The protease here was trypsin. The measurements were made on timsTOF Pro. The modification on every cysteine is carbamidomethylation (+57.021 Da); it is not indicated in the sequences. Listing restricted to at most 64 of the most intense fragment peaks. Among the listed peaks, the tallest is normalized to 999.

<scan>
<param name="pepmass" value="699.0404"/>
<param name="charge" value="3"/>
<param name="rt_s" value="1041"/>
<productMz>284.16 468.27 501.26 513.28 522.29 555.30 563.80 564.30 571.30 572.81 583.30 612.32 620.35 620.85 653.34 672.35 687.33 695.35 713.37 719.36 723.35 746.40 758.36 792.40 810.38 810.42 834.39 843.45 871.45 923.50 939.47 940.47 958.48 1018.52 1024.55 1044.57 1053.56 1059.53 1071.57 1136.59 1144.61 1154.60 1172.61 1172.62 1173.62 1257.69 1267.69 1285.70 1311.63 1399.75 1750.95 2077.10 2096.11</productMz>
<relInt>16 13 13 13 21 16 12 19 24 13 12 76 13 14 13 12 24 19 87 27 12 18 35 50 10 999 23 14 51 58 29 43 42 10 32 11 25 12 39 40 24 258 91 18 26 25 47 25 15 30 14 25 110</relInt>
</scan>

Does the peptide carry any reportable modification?
No.

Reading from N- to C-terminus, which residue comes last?
Arginine [R].

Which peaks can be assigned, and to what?
468.27 (y4), 501.26 (b5), 555.30 (y5), 612.32 (y6), 687.33 (b7), 695.35 (y7-H2O), 713.37 (y7), 758.36 (b8), 792.40 (y8-H2O), 810.42 (y8), 843.45 (a9), 871.45 (b9), 923.50 (y9), 940.47 (b10-H2O), 958.48 (b10), 1024.55 (y10), 1053.56 (b11-H2O), 1071.57 (b11), 1144.61 (a12), 1154.60 (b12-H2O), 1172.62 (b12), 1173.62 (b12 iso1), 1267.69 (b13-H2O), 1285.70 (b13), 1750.95 (y18)

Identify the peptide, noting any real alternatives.
SKEGVADALSLTIPTGSGVHR
Confidence: 0.99

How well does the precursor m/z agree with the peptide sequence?
Calculation gives m/z 699.0429, hence an error of -3.6 ppm.

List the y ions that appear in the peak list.
y4, y5, y6, y7, y8, y9, y10 and y18.